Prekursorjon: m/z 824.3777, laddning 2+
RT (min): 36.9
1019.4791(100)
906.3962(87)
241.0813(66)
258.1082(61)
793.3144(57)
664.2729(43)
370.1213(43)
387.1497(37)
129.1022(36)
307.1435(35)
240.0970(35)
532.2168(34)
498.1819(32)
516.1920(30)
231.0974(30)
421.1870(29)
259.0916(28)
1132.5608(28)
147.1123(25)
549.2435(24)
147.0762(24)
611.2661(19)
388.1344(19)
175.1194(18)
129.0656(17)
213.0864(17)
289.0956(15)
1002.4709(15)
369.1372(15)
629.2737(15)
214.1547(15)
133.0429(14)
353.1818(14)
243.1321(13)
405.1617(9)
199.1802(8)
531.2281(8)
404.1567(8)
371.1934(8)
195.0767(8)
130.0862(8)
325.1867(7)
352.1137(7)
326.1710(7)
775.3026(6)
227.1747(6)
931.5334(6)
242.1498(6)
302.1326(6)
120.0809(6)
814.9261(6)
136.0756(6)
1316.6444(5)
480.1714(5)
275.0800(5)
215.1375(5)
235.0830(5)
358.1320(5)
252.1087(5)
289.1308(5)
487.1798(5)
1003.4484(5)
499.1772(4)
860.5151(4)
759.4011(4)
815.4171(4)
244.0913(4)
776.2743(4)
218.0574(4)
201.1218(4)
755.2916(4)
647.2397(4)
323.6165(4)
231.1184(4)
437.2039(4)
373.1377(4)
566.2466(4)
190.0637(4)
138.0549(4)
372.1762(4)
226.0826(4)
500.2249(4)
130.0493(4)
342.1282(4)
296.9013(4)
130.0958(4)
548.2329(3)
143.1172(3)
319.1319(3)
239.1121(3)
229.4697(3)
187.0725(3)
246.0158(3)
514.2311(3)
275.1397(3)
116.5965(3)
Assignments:
  1019.4791 y8
  906.3962 y7
  241.0813 b2-H2O
  258.1082 int(EQ)
  793.3144 y6
  664.2729 y5
  370.1213 b3-H2O
  387.1497 int(EEQ)
  129.1022 y1-H2O
  307.1435 y2
  240.0970 int(EQ-H2O)
  532.2168 y4-NH3
  498.1819 b4-H2O
  516.1920 b4
  231.0974 a2
  421.1870 y3
  259.0916 b2
  1132.5608 y9
  147.1123 y1
  549.2435 y4
  611.2661 b5-H2O
  388.1344 b3
  369.1372 int(EEQ-H2O)
  629.2737 b5
  214.1547 int(QI-CO)
  133.0429 immonium C(cam)
  353.1818 int(EQI-H2O)
  243.1321 int(LE)
  199.1802 int(II-CO)
  404.1567 y3-NH3
  371.1934 int(EQI)
  130.0862 y1-NH3
  775.3026 y6-H2O
  227.1747 int(II)
  242.1498 int(QI)
  275.0800 int(NC(+57.02))
  215.1375 int(LE-CO)
  358.1320 int(DQN)
  289.1308 y2-H2O
  487.1798 int(EDQN)
  244.0913 int(DQ)
  647.2397 y5-NH3
Hits: {"EEEQIILEDQNC(+57.02)K": "very high, 99%"}
Mods: carbamidomethylation on C12
Theoretical neutral mass: 1646.7458 Da
Matched intensity: 77%
Source protein: Myosin-9 (MYH9, P35579)
Residues: 977-989
Observed mass: 1646.741 Da

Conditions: The sample analysed here came from Homo sapiens. Sample conditions: clinical group: rheumatoid arthritis; material: CD14+ monocytes; treatment: tocilizumab; time: 4 months; method: LC-MS/MS Q Exactive. Tandem mass spectra were obtained by HCD.